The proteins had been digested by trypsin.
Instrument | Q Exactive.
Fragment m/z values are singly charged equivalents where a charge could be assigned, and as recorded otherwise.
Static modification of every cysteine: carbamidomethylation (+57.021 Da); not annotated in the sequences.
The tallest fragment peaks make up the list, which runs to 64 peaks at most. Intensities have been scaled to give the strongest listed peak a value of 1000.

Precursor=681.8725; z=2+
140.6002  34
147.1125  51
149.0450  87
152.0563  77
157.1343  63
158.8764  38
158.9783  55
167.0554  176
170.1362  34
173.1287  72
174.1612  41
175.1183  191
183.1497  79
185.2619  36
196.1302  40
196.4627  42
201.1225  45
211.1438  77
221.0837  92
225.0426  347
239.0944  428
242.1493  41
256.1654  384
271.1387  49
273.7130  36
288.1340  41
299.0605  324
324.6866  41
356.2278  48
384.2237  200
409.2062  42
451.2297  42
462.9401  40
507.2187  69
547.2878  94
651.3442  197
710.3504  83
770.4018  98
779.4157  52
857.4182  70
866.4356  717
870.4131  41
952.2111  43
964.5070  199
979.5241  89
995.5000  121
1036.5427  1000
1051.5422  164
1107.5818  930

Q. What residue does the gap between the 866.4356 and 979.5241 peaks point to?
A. Peak-to-peak difference 113.0885; matches leucine or isoleucine (L/I), residue mass 113.0841.

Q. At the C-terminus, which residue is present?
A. R (arginine).

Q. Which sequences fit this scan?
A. AAIAGLSQSLFER
How sure: 99%

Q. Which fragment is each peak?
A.
m/z 175.1183: y1
m/z 451.2297: y3
m/z 651.3442: y5
m/z 866.4356: y7
m/z 979.5241: y8
m/z 1036.5427: y9
m/z 1107.5818: y10
m/z 256.1654: b3
m/z 384.2237: b5
m/z 547.2878: y4-NH3
m/z 356.2278: a5
m/z 173.1287: internal-LS-CO
m/z 201.1225: internal-LS
m/z 242.1493: internal-IAG

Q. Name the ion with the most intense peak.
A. At m/z 1036.5427 the ion is y9, which denotes the last 9 residues (GLSQSLFER), charge 1+.

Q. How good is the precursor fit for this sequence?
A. Calculation gives m/z 681.8724, hence an error of +0.1 ppm.